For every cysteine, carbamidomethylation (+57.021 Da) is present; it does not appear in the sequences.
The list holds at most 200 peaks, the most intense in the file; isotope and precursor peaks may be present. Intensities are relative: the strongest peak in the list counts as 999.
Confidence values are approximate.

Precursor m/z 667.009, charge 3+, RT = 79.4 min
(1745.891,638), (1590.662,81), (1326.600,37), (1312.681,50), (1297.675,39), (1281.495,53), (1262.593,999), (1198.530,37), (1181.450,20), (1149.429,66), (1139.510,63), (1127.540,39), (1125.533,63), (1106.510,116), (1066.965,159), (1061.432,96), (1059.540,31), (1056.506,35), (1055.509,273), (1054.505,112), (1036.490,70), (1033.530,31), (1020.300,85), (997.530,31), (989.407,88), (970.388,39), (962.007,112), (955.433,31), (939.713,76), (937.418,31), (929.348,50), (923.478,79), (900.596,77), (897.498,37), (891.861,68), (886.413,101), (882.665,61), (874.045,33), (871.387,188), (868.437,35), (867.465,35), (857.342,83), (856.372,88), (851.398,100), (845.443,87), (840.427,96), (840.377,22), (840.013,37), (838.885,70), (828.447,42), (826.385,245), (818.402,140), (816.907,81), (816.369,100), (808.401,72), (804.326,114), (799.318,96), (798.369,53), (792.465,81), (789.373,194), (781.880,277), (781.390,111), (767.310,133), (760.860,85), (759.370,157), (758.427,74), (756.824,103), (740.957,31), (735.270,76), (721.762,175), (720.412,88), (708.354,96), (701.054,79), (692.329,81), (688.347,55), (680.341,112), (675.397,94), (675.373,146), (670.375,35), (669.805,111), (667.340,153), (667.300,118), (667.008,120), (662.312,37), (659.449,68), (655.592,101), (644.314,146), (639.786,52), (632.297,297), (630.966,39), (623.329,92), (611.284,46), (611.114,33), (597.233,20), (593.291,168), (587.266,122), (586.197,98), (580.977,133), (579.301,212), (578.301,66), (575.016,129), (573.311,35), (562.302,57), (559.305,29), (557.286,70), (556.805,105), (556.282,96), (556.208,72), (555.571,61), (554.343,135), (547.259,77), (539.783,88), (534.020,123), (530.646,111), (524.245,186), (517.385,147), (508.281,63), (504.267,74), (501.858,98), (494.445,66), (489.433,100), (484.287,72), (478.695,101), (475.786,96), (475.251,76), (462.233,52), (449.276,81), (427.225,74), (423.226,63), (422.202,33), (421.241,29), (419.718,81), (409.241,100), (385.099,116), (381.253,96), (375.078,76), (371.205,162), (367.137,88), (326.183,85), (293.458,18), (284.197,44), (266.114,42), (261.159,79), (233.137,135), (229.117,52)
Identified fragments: 1262.593 is y11; 1745.891 is y15; 826.385 is y7; 1054.505 is y9; 781.390 is y13(2+); 816.907 is y14(2+); 808.401 is y14-NH3(2+); 1036.490 is y9-H2O; 1125.533 is y10; 688.347 is y12(2+); 937.418 is y8-H2O; 955.433 is y8
Best candidate: GPVLAWLHAVESYQATEK [0.90]
Formula: C92H139N23O27
Intensity explained: 18%
Backbone bonds with an ion: 9 of 17
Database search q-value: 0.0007
Measured neutral mass: 1998.005 Da
Order not shown by the fragments: G1-V3, S12-K18

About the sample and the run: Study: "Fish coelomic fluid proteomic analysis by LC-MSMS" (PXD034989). The protease here was trypsin. The experiment used timsTOF Pro as its mass spectrometer.